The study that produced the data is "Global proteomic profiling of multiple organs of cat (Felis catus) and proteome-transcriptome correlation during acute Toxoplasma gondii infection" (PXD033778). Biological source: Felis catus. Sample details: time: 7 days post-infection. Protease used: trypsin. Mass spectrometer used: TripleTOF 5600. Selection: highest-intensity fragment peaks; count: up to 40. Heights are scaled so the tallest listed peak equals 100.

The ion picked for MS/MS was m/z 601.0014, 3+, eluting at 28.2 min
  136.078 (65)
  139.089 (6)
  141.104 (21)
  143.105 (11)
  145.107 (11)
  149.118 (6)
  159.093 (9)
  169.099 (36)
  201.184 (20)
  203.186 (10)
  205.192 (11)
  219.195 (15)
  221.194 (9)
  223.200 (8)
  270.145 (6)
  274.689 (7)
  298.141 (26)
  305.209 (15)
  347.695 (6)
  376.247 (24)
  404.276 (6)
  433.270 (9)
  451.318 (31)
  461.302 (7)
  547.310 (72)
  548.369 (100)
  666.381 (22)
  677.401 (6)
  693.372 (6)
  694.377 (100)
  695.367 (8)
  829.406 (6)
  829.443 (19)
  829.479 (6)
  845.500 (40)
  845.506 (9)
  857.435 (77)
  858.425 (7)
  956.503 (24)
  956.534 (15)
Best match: (+304.21)-AGNFYVPAEPK(+304.21)
Conf.: 99%
Alternative assignments: none
Modified residues: an iTRAQ 8-plex tag on the N-terminus and an iTRAQ 8-plex tag on K11
Precursor error: -11.5 ppm
Bonds covered: 9 of 10
Organism: Felis catus
Residues the ladder does not order: P7-A8
Annotated peaks: 136.078: imm(Y), 274.689: y2++, 305.209: tag ion, 376.247: b1+, 433.270: b2+, 451.318: y1+, 547.310: b3+, 548.369: y2+, 666.381: a4+, 677.401: y3+, 694.377: b4+, 829.443: a5+, 845.506: y5+, 857.435: b5+, 956.503: b6+